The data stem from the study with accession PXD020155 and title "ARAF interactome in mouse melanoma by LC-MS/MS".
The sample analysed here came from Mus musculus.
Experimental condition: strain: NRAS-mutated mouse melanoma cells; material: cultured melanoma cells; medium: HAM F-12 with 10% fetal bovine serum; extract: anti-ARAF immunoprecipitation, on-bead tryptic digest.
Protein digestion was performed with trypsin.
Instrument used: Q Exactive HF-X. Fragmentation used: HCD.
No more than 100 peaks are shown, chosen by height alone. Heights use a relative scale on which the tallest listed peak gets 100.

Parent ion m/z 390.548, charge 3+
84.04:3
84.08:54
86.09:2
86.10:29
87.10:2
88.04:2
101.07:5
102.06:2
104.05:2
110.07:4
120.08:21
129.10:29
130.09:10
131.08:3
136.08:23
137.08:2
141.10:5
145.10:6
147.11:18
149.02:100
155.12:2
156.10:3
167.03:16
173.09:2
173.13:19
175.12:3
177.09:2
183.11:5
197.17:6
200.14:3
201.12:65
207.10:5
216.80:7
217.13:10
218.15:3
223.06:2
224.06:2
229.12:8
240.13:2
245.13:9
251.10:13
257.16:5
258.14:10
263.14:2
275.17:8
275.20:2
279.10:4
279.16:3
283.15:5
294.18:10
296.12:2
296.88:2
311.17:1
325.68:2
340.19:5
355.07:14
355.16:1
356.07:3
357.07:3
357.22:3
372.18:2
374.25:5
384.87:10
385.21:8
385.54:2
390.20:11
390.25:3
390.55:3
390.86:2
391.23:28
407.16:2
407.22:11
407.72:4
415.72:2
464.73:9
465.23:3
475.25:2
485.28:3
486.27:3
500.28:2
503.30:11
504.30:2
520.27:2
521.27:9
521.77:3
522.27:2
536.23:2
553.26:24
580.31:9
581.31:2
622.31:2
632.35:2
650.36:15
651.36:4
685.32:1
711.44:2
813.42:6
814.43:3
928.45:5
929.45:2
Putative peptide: KIDYFERAK - very strong
Modified residues: none
Calculated mass: 1168.6241 Da
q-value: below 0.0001
Protein match: Eukaryotic translation initiation factor 3 subunit A (Eif3a, P23116)
Precursor neutral mass: 1168.622 Da
Residues the ladder does not order: none
Peak annotations: 201.12 y2-NH3, 84.08 imm. K-NH3, 86.10 imm. L/I, 129.10 y1-H2O, 136.08 imm. Y, 120.08 imm. F, 147.11 y1, 650.36 y5, 503.30 y4, 407.22 y6(2+), 384.87 precursor-NH3(3+), 130.09 y1-NH3, 521.27 y8(2+), 464.73 y7(2+), 385.21 precursor-NH3(3+) isotope, 813.42 y6, 374.25 y3, 928.45 y7, 340.19 b3-NH3, 407.72 y6(2+) isotope, 651.36 y5 isotope, 485.28 y4-H2O, 200.14 y2-H2O, 84.04 imm. E-H2O, 218.15 y2, 390.55 precursor(3+), 357.22 b3, 465.23 y7(2+) isotope, 486.27 y4-NH3, 814.43 y6 isotope, 521.77 y8(2+) isotope, 520.27 b4, 88.04 imm. D, 929.45 y7 isotope, 102.06 imm. E, 87.10 imm. L/I isotope, 632.35 y5-H2O, 325.68 y5(2+), 137.08 imm. Y isotope, 385.54 precursor-NH3(3+) 2nd isotope, 504.30 y4 isotope